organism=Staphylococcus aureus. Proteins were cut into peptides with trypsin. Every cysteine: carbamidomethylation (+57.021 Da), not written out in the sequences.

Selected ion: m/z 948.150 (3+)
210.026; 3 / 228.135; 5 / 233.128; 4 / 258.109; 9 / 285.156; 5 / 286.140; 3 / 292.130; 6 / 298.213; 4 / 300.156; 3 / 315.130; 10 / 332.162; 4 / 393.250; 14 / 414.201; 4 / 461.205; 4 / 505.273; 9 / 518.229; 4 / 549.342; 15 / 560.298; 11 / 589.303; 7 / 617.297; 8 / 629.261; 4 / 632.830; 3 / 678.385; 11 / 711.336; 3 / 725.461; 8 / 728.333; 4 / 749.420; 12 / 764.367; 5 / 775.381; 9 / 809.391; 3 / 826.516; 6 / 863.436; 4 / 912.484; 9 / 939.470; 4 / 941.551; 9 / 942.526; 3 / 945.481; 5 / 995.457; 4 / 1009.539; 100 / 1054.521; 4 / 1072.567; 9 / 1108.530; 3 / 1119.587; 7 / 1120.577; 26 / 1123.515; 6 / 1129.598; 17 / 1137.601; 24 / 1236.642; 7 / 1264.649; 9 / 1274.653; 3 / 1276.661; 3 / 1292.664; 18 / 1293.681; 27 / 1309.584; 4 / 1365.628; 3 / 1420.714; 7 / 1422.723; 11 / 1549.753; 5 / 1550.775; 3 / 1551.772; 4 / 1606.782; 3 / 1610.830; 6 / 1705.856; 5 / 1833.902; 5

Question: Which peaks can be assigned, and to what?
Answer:
1009.54	y9
1293.68	y12
1120.58	y10-NH3
1137.60	y10
1292.66	b12
1129.60	b11
549.34	y5
393.25	y3
749.42	y7
560.30	y10-H2O++
1422.72	y13
678.39	y6
315.13	internal-QEG
258.11	internal-QE
775.38	b14++
1072.57	b10
505.27	y9++
912.48	y8
617.30	internal-PYAEGV
725.46	b7
1236.64	y11
1119.59	y10-H2O
1420.71	b13
826.52	b8
292.13	internal-YQ
285.16	internal-GVQ
228.14	internal-VQ
1705.86	b16
1549.75	b14
1833.90	b17
414.20	internal-QEGV
298.21	b3
518.23	internal-PYAEG
332.16	internal-PYA
461.21	internal-LTDM
1551.77	y14 iso1
1550.78	y14
1606.78	b15
1274.65	b12-H2O
300.16	internal-IGE
286.14	internal-EGV
1276.66	y12-NH3

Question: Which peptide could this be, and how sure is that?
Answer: AIIGEKLTDMGYQEGVQPYAEGVFVK, firm

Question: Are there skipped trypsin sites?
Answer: 1, located after K6.

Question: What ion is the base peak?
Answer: Assignment for m/z 1009.539: y9, i.e. the last 9 residues (PYAEGVFVK), charge 1+.

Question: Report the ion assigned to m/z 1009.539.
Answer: Identity of m/z 1009.539: y9 - the last 9 residues (PYAEGVFVK), charge 1+.